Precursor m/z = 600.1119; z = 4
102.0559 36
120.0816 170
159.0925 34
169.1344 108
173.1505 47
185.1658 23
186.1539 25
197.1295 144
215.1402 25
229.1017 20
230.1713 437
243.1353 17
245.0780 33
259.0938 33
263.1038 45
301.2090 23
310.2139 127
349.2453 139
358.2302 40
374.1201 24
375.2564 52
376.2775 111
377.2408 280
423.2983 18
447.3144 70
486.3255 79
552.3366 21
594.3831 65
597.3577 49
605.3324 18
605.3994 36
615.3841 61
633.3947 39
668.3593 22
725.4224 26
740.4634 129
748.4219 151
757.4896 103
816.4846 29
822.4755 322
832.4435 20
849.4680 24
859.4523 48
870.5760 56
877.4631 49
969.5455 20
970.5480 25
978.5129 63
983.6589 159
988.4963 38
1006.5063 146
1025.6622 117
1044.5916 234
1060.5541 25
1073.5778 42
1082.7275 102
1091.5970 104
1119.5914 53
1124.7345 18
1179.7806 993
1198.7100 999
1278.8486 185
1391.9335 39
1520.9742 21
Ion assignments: 102.06 (Imm-E) | 120.08 (Imm-F) | 169.13 (internal VP-28) | 197.13 (internal VP) | 215.14 (internal EI-28) | 230.17 (cleaved tag) | 243.14 (internal EI) | 245.08 (internal DE) | 259.09 (internal EE) | 263.10 (internal FD) | 310.21 (internal IVP) | 374.12 (internal DEE) | 376.28 (y1) | 423.30 (internal PVLI) | 486.33 (b3) | 605.40 (a4) | 615.38 (b4-18) | 633.39 (b4) | 740.46 (y4-17) | 748.42 (b5) | 757.49 (y4) | 849.47 (a6) | 859.45 (b6-18) | 870.58 (y5) | 877.46 (b6) | 978.51 (a7) | 983.66 (y6) | 988.50 (b7-18) | 1006.51 (b7) | 1082.73 (y7) | 1091.60 (a8) | 1119.59 (b8) | 1179.78 (y8) | 1278.85 (y9) | 1391.93 (y10) | 1520.97 (y11)
Putative IDs:
1) AGK(tmt)FDEEIVPVLIPQRK(tmt) (confidence 99%)
Molecular formula: C105[13C]8H187N25[15N]2O29
Mass error: -0.5 ppm
Intensity explained: 59%
Backbone bonds with an ion: 12 of 16
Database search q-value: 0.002
Measured neutral mass: 2396.418 Da

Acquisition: Sample from Cupriavidus necator H16. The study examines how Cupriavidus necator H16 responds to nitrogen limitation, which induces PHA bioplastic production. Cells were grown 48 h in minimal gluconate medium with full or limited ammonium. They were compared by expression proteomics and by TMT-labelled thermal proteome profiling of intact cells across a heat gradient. The sample: strain: H16; material: cells. Enzymatic digestion was performed using trypsin. Measurements were performed with Q Exactive as the instrument. These are deconvoluted peaks, so an ion of higher charge, the precursor included, can appear at its 1+ m/z.